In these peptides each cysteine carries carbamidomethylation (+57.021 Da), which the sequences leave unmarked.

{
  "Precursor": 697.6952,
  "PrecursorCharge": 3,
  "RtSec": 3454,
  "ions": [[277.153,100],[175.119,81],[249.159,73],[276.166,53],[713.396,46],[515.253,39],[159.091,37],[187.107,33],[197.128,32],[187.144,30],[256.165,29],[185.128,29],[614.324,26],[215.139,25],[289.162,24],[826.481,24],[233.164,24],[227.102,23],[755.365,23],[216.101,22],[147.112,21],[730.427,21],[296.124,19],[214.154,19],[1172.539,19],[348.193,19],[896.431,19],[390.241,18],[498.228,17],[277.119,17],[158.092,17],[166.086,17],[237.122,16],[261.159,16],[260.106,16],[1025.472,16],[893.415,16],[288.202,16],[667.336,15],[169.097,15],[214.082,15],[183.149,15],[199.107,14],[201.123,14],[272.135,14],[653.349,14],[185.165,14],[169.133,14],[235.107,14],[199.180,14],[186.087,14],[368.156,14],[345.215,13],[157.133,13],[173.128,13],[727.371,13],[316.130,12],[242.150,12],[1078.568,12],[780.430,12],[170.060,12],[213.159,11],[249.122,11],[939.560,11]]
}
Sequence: KINDYCVMQLIVVPENR - 0.50; KLNDYCVMQLIVVPENR - 0.50
I/L variants: identical fragment masses.
Neutral mass: 2090.064 Da
Assigned peaks under the best match:
- y1-NH3, 158.092
- y1, 175.119
- y2-NH3, 272.135
- y2, 289.162
- y6-H2O++, 348.193
- y4-NH3, 498.228
- y4, 515.253
- y5, 614.324
- y6, 713.396
- y7, 826.481
- b7, 893.415
- y8, 939.560

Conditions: Peptides were produced with trypsin as the protease. Peptide fragmentation: HCD.